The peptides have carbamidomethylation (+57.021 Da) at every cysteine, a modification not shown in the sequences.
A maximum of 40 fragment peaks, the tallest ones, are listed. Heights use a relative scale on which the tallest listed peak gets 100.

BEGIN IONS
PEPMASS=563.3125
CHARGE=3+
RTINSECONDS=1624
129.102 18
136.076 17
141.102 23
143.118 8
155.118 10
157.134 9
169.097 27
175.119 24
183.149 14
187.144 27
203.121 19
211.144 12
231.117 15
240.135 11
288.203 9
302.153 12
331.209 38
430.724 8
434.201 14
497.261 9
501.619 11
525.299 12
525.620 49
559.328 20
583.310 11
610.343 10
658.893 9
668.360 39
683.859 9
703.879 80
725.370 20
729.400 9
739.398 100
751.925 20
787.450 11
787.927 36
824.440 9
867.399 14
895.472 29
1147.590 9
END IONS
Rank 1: LPAAGITRPEHVDVGR, probability 90%
Calculated monoisotopic mass: 1686.9166 Da
Error: -0.5 ppm
Matched intensity: 57%
Backbone bonds with an ion: 7 of 15
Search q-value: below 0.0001
Protein match: Exodeoxyribonuclease V (FRAAL2853, Q0RLV7)
Residues: 64-79
Taxon: Frankia alni
Order not shown by the fragments: G5-I6, T7-D13, V14-G15
Peaks accounted for: {"internal PA-CO": 141.102, "internal PA": 169.097, "y1+": 175.119, "a2+": 183.149, "b2+": 211.144, "internal PAA": 240.135, "y3+": 331.209, "y15+++": 525.620, "y10++": 583.310, "y12++": 668.360, "y13++": 703.879, "y14++": 739.398, "y15++": 787.927, "y10-H2O+": 1147.590}

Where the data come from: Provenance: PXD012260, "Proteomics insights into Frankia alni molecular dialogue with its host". Organism(s): Frankia alni ACN14a. Digestion enzyme: trypsin. Data were collected on Q Exactive.